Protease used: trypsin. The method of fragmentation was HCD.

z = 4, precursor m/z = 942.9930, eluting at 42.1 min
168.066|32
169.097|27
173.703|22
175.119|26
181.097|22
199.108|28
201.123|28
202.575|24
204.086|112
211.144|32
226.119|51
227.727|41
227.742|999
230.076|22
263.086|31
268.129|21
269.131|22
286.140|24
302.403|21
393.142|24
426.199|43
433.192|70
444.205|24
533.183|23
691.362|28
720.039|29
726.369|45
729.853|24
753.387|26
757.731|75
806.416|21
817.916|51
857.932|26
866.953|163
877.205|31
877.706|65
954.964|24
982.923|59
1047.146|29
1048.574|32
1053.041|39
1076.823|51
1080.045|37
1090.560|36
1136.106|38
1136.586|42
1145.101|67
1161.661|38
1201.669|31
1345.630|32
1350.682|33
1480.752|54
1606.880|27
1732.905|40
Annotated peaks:
mz,ion
263.086,y2 +DE
433.192,y4 +LG
1480.752,y14
211.144,b2 +LP
753.387,b7
1732.905,b17
866.953,b17²⁺
1145.101,b23²⁺
1080.045,b22-NH3²⁺
1136.106,b23-H2O²⁺
1136.586,b23-NH3²⁺
Top hit: LPTAPC(cam)IRPSSSPPTAVPTSASLPQPILSNQGILGDE (prob. 60%)
Precursor neutral mass: 3767.943 Da